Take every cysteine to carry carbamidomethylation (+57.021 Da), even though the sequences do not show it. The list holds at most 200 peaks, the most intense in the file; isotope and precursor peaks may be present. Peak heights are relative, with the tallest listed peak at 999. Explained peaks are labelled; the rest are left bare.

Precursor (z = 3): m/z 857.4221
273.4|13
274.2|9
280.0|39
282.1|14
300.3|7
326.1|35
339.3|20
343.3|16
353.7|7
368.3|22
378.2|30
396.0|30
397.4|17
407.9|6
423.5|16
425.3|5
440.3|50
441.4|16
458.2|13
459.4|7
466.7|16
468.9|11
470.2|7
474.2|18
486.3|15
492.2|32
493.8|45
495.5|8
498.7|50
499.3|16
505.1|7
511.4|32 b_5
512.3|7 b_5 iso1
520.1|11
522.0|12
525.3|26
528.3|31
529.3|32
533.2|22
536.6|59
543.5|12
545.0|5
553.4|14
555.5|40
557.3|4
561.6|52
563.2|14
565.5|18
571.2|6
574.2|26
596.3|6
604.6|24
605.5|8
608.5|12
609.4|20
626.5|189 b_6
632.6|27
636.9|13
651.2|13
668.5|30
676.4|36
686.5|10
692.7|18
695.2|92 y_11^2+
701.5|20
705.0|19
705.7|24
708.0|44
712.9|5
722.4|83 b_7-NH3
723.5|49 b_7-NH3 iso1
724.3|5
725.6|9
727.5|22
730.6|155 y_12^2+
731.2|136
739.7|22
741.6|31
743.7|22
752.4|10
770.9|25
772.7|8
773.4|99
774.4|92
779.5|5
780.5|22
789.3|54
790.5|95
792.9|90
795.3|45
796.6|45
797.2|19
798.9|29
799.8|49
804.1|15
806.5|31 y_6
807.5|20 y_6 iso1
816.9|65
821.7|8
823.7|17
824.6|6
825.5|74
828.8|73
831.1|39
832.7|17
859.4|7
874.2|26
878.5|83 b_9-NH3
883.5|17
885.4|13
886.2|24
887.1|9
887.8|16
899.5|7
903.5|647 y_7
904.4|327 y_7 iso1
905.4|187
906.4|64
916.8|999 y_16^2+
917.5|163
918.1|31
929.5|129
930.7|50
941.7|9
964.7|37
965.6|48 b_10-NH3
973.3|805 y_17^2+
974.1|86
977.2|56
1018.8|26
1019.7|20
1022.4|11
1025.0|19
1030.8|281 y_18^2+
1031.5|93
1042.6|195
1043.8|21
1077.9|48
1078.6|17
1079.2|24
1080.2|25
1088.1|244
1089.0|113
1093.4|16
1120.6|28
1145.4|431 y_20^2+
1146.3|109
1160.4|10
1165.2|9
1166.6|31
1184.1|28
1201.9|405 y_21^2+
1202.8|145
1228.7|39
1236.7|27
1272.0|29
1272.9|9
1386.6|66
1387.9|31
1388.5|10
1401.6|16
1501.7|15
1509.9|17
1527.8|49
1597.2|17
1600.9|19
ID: APLDNDIGVSEATRIDPNAW[+31.9898]VER
Match confidence: 80%
Close rivals: none in contention
Observed mass: 2569.244 Da

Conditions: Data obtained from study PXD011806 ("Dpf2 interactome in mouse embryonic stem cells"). This one is from Mus musculus. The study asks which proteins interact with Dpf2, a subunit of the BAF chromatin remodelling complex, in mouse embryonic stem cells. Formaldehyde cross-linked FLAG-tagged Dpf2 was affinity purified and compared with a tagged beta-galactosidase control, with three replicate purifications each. Sample details: strain: E14; material: embryonic stem cells; extract: formaldehyde cross-linked FLAG affinity purification eluate, all gel bands. Digested with trypsin. Mass spectrometer LTQ Orbitrap Velos, fragmentation CID. Fragment tolerance: 0.5 m/z.